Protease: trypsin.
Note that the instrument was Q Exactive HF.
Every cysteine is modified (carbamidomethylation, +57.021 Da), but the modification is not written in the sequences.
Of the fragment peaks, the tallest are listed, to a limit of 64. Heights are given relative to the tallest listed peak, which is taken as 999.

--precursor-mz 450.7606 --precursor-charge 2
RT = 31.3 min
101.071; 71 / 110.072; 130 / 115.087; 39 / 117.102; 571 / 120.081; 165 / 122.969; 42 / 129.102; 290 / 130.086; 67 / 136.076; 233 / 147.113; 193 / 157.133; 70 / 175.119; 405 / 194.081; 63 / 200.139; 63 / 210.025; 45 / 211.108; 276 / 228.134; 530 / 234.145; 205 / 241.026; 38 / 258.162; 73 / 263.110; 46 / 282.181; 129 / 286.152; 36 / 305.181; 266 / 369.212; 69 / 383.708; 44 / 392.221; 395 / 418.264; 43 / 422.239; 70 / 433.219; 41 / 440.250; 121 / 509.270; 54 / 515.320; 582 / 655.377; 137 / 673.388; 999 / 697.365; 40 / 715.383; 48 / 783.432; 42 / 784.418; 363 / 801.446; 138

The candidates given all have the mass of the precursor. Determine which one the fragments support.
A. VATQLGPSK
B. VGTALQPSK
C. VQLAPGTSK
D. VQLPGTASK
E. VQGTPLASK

E

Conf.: almost certain, 99%
Ion assignments: 673.388: y7, 515.320: y5, 228.134: b2, 392.221: y8-H2O++, 784.418: y8-NH3, 129.102: y1-H2O, 211.108: b2-NH3, 305.181: y3, 234.145: y2, 147.113: y1, 801.446: y8, 655.377: y7-H2O, 282.181: PLA internal, 258.162: y5++, 101.071: Q immonium, 369.212: GTPL internal, 130.086: y1-NH3, 200.139: a2, 418.264: y4, 783.432: y8-H2O